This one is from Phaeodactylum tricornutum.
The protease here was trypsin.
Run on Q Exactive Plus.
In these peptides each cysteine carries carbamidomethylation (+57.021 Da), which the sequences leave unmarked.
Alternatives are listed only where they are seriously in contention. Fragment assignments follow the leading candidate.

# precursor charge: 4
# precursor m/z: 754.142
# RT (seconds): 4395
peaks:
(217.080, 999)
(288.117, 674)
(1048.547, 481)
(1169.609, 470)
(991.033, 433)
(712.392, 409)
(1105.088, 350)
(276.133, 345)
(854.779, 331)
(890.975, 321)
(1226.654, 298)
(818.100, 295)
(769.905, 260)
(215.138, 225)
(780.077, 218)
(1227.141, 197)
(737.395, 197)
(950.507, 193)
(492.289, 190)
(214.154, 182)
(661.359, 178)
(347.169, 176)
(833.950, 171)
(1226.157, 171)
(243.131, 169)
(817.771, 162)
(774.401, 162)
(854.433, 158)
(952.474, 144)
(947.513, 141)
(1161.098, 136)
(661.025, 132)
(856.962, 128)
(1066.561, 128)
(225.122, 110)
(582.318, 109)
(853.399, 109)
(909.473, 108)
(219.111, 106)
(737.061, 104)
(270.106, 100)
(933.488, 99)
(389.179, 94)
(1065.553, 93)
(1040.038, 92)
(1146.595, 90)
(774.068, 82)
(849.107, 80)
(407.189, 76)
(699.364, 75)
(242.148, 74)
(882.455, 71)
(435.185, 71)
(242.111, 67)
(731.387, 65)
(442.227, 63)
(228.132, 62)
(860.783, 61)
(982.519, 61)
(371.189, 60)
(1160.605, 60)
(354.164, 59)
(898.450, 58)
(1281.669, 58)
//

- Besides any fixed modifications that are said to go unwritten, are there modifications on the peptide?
  No modification to report.

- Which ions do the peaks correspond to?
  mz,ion
950.507,y8
582.318,y10++
712.392,y12++
769.905,y13++
833.950,y14++
890.975,y15++
947.513,y16++
991.033,y17++
661.025,y17+++
1048.547,y18++
699.364,y18+++
1105.088,y19++
737.061,y19+++
1169.609,y20++
780.077,y20+++
1226.157,y21++
817.771,y21+++
909.473,y23+++
217.080,b2
288.117,b3
435.185,b4
933.488,y8-NH3
1146.595,y10-NH3
882.455,y15-NH3++
982.519,y17-NH3++
1040.038,y18-NH3++
1160.605,y20-H2O++
1161.098,y20-NH3++
1281.669,y22-NH3++
270.106,b3-H2O
407.189,a4
214.154,internal QI-CO
215.138,internal IE-CO
219.111,internal AF
225.122,internal IE-H2O
228.132,internal LN
242.148,internal QI
243.131,internal IE
276.133,internal FQ
347.169,internal AFQ
371.189,internal QIE
661.359,y17+++ isotope
737.395,y19+++ isotope
818.100,y21+++ isotope
1226.654,y21++ isotope

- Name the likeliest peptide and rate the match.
  TDAFQIELDSLNKDFIGRPSPIFYAR
Match confidence: 99%

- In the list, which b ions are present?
  b2, b3 and b4.

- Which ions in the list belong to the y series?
  y8, y10, y12, y13, y14, y15, y16, y17, y18, y19, y20, y21 and y23.